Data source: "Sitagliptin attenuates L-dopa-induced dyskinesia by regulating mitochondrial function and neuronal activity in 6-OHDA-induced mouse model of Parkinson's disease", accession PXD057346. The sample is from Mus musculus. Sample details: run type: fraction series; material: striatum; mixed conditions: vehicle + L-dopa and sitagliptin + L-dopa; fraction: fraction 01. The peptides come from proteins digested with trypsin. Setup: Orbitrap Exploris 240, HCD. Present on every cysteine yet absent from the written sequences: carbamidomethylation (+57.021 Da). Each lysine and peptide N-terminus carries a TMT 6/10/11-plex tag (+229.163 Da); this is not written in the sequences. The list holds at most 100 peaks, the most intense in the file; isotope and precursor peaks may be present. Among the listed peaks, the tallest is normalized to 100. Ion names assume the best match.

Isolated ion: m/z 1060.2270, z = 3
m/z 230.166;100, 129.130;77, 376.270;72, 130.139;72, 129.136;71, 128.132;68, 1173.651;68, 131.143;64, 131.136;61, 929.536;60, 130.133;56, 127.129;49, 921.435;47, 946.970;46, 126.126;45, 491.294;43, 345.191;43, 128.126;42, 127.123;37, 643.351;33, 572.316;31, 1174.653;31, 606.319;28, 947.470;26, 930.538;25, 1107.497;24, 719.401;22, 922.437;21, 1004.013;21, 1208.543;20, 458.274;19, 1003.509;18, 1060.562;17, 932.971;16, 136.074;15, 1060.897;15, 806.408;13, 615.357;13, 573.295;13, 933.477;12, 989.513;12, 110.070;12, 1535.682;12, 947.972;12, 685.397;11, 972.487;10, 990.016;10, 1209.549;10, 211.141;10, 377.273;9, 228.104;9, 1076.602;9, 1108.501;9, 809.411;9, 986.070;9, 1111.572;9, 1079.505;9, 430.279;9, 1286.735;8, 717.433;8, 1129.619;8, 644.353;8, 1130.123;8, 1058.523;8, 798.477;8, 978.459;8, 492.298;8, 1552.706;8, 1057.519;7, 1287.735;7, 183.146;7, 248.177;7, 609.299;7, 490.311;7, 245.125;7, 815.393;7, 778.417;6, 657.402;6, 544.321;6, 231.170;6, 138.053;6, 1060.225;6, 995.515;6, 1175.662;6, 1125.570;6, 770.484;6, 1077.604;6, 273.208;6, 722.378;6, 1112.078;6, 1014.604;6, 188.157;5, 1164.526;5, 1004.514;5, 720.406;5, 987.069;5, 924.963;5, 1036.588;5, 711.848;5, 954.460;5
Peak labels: 376.270 [y(1)] | 491.294 [y(2)] | 606.319 [y(3)] | 719.401 [y(4)] | 929.536 [y(6)] | 1076.602 [y(7)] | 1173.651 [y(8)] | 1286.735 [y(9)] | 986.070 [y(13)^2+] | 1036.588 [y(14)^2+] | 1129.619 [y(16)^2+] | 345.191 [b(1)] | 458.274 [b(2)] | 572.316 [b(3)] | 643.351 [b(4)] | 806.408 [b(5)] | 921.435 [b(6)] | 978.459 [b(7)] | 1107.497 [b(8)] | 1208.543 [b(9)] | 1535.682 [b(12)] | 946.970 [b(13)^2+] | 1003.509 [b(14)^2+] | 1125.570 [b(16)^2+] | 430.279 [a(2)] | 544.321 [a(3)] | 615.357 [a(4)] | 778.417 [a(5)] | 1079.505 [a(8)] | 1060.225 [p^3+] | 183.146 [LP-CO internal] | 211.141 [LP internal] | 245.125 [PF internal] | 685.397 [PTEK internal] | 798.477 [PTEKL internal] | 136.074 [immonium Y] | 230.166 [intact tag] | 126.126 [reporter ion] | 127.123 [reporter ion] | 127.129 [reporter ion] | 128.126 [reporter ion] | 128.132 [reporter ion] | 129.130 [reporter ion] | 129.136 [reporter ion] | 130.133 [reporter ion] | 130.139 [reporter ion] | 131.136 [reporter ion] | 131.143 [reporter ion] | 231.170 [intact tag iso1] | 377.273 [y(1) iso1] | 492.298 [y(2) iso1] | 644.353 [b(4) iso1] | 720.406 [y(4) iso1] | 922.437 [b(6) iso1] | 930.538 [y(6) iso1] | 947.470 [b(13)^2+ iso1] | 947.972 [b(13)^2+ iso2] | 1004.013 [b(14)^2+ iso1] | 1004.514 [b(14)^2+ iso2] | 1060.562 [p^3+ iso1] | 1060.897 [p^3+ iso2] | 1077.604 [y(7) iso1] | 1108.501 [b(8) iso1] | 1130.123 [y(16)^2+ iso1] | 1174.653 [y(8) iso1] | 1175.662 [y(8) iso2] | 1209.549 [b(9) iso1] | 1287.735 [y(9) iso1]
First choice: DINAYN[Deamidated]GETPTEKLPFPIIDDK
Estimated probability: 99%
Alternative assignments: none
Formula: C136[13C]12H231N28[15N]3O45
Theoretical neutral mass: 3177.7054 Da
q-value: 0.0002
Source protein: Peroxiredoxin-6 (Prdx6, O08709)
Protein positions: 85-106
Neutral mass: 3177.659 Da
Residues whose order the peaks leave open: P10-E12, P17-I18